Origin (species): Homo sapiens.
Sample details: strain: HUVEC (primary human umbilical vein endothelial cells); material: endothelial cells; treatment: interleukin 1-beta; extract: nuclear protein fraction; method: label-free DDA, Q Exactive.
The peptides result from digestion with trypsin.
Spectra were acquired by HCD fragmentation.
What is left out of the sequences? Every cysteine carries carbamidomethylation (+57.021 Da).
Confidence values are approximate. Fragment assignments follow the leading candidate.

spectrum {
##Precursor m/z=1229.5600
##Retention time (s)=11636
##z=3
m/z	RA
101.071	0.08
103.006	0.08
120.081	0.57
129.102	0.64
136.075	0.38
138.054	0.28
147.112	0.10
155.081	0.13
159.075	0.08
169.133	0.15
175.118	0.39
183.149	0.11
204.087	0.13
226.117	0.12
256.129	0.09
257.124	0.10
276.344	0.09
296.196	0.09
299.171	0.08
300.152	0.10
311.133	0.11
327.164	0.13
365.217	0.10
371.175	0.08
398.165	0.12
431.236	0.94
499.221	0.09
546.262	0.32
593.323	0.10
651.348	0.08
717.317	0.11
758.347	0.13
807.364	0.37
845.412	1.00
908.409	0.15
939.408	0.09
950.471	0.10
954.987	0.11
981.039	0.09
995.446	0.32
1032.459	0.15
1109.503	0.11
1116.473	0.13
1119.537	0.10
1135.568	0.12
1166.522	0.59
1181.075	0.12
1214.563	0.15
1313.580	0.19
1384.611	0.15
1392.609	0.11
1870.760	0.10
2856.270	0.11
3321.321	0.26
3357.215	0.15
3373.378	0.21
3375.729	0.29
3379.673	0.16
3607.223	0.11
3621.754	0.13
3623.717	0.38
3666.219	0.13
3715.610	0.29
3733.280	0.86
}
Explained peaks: y1+ (175.12) | y4+ (431.24) | y5+ (546.26) | y8+ (807.36) | y9+ (908.41) | y10+ (995.45) | y11+ (1109.50) | y12+ (1166.52) | y13+ (1313.58) | y14+ (1384.61) | b9+ (845.41) | b14+ (1214.56) | PG internal (155.08) | GT internal (159.08) | PGA internal (226.12) | PGT internal (256.13) | QQ internal (257.12) | PGAGD internal (398.17) | imm. Q (101.07) | imm. F (120.08) | imm. Y (136.08)
Peptide: KPGAGDTAFPGTGGFSATFDYQQAFGNSTGGFDGQAR isolated at M+1
How sure: 0.90
Not ruled out: none found
PTMs: none; Backbone bonds with an ion: 12 of 36; From protein: RNA-binding protein 14 (RBM14, Q96PK6); Protein positions: 167-203